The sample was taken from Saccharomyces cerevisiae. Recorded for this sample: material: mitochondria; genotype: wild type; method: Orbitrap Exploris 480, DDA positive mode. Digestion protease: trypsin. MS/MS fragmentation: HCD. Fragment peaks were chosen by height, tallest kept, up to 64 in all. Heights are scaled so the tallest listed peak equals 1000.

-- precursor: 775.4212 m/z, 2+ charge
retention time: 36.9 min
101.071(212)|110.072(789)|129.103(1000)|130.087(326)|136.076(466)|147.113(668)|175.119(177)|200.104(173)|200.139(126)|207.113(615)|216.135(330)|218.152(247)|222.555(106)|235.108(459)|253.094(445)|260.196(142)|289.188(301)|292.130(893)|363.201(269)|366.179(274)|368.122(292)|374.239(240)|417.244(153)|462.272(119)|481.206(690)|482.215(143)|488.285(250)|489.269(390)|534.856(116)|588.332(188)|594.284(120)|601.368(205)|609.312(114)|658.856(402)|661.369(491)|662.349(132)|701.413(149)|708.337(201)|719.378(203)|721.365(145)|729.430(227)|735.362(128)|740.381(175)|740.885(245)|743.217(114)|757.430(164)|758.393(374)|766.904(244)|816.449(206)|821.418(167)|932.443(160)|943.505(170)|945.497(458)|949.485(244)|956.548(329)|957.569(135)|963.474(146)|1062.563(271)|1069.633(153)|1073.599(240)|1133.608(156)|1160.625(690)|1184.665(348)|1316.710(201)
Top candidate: IDHDLNLQLAQAAK (99%)
Modifications: none
Formula: C67H112N20O22
Share of listed intensity explained: 47%
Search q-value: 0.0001
Source protein: Protein FMP52, mitochondrial (FMP52, P40008)
Position in protein: 89-102
Protein's organism: Saccharomyces cerevisiae
Measured neutral mass: 1548.828 Da
Residues the ladder does not order: I1-D2
Interpreted peaks:
imm(Q) 101.071
imm(H) 110.072
y1-H2O 129.103
y1-NH3 130.087
y1 147.113
y2-H2O 200.139
y2 218.152
y3 289.188
b3 366.179
internal DHD 368.122
y4 417.244
b4 481.206
y5 488.285
b5 594.284
y6 601.368
y12²⁺ 661.369
b6 708.337
y7 729.430
precursor-NH3²⁺ 766.904
b7 821.418
b8-NH3 932.443
b8 949.485
y9 956.548
b9 1062.563
y10 1069.633
b10 1133.608
y11 1184.665